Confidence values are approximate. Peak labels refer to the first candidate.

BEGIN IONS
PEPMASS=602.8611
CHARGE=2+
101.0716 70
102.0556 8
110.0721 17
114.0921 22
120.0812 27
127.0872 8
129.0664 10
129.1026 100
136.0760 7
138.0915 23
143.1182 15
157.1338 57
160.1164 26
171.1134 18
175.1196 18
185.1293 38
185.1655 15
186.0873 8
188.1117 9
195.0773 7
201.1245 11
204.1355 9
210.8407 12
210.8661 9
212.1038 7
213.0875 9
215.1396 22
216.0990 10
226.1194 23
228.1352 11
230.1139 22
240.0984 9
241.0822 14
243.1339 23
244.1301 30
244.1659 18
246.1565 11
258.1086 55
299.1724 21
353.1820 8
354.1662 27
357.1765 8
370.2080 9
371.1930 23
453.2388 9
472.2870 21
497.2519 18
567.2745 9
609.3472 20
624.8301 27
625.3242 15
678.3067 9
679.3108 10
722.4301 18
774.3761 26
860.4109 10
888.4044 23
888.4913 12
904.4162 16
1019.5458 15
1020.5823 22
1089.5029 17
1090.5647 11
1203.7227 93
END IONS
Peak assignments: 110.0721 -> imm. H, 157.1338 -> a2, 175.1196 -> y1, 185.1293 -> b2, 299.1724 -> b4, 370.2080 -> b5, 472.2870 -> y4, 609.3472 -> y5, 722.4301 -> y6, 1020.5823 -> y10
Rank 1: ALGGAIIHPSIR [high]
Modifications: none
Precursor mass error: -0.9 ppm
Bonds covered: 7 of 11
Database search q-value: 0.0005
Species: Bacillus subtilis
Precursor neutral mass: 1203.708 Da

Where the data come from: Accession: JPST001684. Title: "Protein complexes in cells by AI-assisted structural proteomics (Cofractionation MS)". The biological material was derived from Bacillus subtilis subsp. subtilis str. 168. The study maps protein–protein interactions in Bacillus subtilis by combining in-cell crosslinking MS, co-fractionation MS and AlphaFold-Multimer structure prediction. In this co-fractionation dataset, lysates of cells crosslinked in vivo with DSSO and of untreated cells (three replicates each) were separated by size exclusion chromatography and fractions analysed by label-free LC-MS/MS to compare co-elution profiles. Recorded for this sample: strain: 168. Digest: trypsin. MS used: Q Exactive.